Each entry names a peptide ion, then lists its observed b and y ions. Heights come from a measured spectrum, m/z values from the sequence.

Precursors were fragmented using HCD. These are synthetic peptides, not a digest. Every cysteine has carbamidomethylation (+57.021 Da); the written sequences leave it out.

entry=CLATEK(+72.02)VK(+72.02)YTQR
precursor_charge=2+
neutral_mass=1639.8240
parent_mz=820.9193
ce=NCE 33
175.119  38 [y1];
303.178  13 [y2];
345.159  4 [b3];
404.225  30 [y3];
533.798  4 [y7++];
567.289  48 [y4];
767.405  72 [y5];
866.473  76 [y6];
1066.589  71 [y7];
1195.632  55 [y8];
1296.679  100 [y9];
1367.717  99 [y10]
END

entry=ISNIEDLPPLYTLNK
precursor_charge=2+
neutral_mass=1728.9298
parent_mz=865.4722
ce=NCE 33
147.113  15 [y1];
201.123  15 [b2];
261.156  11 [y2];
315.166  35 [b3];
374.240  4 [y3];
428.250  8 [b4];
473.274  3 [y8++];
475.287  13 [y4];
557.293  3 [b5];
638.351  11 [y5];
672.320  5 [b6];
751.435  2 [y6];
848.488  15 [y7];
945.540  100 [y8];
1058.625  10 [y9];
1173.651  8 [y10];
1255.657  6 [b11];
1302.694  12 [y11];
1415.778  3 [y12]
END

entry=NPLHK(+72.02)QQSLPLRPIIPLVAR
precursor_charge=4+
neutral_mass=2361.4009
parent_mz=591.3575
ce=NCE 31
175.119  38 [y1];
212.103  10 [b2];
246.156  4 [y2];
278.184  8 [y5++];
325.187  5 [b3];
345.224  15 [y3];
395.714  2 [b6++];
458.309  6 [y4];
459.743  20 [b7++];
462.246  11 [b4];
555.361  29 [y5];
622.914  100 [y11++];
662.362  1 [b5];
679.456  9 [y12++];
680.081  4 [y17+++];
722.972  39 [y13++];
750.127  1 [y19+++];
787.001  24 [y14++];
790.421  11 [b6];
847.989  2 [b14++];
851.030  4 [y15++];
878.582  9 [y8];
904.531  3 [b15++];
951.088  10 [y16++];
1005.511  1 [b8];
1009.599  1 [b17++]
END

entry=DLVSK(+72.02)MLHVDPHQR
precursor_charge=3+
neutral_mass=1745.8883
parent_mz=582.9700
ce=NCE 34
175.119  40 [y1];
229.118  45 [b2];
269.148  6 [y4++];
303.178  4 [y2];
328.187  3 [b3];
444.725  10 [y7++];
501.267  4 [y8++];
537.289  100 [y4];
566.788  7 [y9++];
652.316  12 [y5];
666.846  9 [y10++];
710.362  30 [y11++];
751.385  18 [y6];
759.896  19 [y12++];
888.443  21 [y7];
1001.528  8 [y8];
1132.568  7 [y9]
END